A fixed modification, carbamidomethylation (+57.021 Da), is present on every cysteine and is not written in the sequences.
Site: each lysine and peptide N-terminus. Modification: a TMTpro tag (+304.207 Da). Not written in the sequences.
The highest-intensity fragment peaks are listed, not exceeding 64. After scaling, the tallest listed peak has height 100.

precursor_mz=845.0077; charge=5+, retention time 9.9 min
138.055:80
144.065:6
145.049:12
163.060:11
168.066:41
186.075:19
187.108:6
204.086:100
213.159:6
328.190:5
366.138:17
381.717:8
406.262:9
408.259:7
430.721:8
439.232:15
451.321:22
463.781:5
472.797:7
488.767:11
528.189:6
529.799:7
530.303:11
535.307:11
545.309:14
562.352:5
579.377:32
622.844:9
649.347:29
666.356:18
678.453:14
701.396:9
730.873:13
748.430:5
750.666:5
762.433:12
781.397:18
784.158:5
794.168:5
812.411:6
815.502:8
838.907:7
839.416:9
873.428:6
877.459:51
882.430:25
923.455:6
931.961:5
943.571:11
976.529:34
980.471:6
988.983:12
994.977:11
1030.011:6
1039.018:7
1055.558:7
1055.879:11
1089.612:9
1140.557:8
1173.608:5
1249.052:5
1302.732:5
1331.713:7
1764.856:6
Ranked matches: no reliable match

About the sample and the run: The biological material was derived from Homo sapiens. Sample conditions: run type: fraction series; material: spinal cord tissue; extract: high-pH reversed-phase peptide fraction; fraction: 62. Enzymatic digestion was performed using trypsin. Fragment spectra were generated by HCD and measured on Orbitrap Astral.